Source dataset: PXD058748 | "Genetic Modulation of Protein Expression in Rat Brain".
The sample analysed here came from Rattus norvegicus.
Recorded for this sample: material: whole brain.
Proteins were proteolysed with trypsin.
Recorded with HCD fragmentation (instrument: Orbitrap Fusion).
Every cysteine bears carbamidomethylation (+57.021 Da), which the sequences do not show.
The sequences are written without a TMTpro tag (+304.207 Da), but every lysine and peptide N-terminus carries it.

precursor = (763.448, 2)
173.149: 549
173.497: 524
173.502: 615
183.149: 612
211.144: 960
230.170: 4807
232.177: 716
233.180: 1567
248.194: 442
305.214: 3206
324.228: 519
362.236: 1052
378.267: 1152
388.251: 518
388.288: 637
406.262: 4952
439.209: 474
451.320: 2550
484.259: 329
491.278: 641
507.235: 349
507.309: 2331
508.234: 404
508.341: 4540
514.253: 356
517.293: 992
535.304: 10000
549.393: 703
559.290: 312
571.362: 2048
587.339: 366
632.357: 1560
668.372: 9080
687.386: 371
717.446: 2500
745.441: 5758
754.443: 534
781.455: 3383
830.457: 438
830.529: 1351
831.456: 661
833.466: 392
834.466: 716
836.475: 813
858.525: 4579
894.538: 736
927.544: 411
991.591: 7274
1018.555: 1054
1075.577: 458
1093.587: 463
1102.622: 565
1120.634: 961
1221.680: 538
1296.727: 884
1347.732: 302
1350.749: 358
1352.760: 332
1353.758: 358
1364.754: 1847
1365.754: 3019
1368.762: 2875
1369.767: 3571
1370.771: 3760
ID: TEPLICGK (prob. 0.99)
Elemental formula: C55[13C]14H118N12[15N]4O19S
Intensity explained: 65%
Bonds covered: 7 of 7
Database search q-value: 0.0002
Source protein: G protein-regulated inducer of neurite outgrowth 1 (Gprin1, A0A8I6AJM0)
Protein positions: 132-139
Protein's organism: Rattus norvegicus
Precursor neutral mass: 1524.881 Da
Ion assignments: 183.149 int(PL-CO), 211.144 int(PL), 305.214 whole tag, 324.228 int(PLI), 378.267 a1, 406.262 b1, 451.320 y1, 484.259 int(PLIC), 507.309 a2, 508.341 y2, 517.293 b2-H2O, 535.304 b2, 632.357 b3, 668.372 y3, 717.446 a4, 745.441 b4, 754.443 precursor-H2O 2+, 781.455 y4, 830.529 a5, 858.525 b5, 894.538 y5, 991.591 y6, 1018.555 b6, 1075.577 b7, 1102.622 y7-H2O, 1120.634 y7